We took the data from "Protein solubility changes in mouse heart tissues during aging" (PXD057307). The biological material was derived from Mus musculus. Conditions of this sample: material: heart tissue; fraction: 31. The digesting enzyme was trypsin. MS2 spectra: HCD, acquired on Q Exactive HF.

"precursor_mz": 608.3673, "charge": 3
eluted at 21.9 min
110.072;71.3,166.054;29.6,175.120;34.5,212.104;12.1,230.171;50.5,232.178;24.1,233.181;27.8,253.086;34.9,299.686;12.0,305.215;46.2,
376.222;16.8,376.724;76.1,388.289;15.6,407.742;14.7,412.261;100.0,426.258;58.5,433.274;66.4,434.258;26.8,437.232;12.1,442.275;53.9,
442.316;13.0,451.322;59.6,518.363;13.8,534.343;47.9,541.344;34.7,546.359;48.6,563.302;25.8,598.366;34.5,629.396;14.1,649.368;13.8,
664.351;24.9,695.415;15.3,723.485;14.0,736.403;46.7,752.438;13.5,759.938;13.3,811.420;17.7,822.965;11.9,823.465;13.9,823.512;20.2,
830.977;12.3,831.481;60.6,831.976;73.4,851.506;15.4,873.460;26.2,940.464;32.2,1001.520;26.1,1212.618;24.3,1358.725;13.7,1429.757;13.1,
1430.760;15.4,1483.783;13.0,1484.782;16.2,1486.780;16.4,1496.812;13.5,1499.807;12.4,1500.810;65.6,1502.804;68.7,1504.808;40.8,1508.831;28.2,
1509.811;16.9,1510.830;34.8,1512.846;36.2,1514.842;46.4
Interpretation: [+304.2071]-EETFEK[+304.2071]K[+304.2071] - 0.90
Formula: C64[13C]21H138N12[15N]6O24; Error: +7.8 ppm; Bonds covered: 6 of 6; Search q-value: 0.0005; Source protein: Myomesin-1 (Myom1, Q62234); Protein positions: 214-220; Protein's organism: Mus musculus; Neutral mass: 1822.080 Da
Fragment annotation:
y1+ 451.32
y2++ 442.32
y6++ 695.42
b1+ 434.26
b2+ 563.30
b3+ 664.35
b4+ 811.42
b5+ 940.46
tag ion 305.22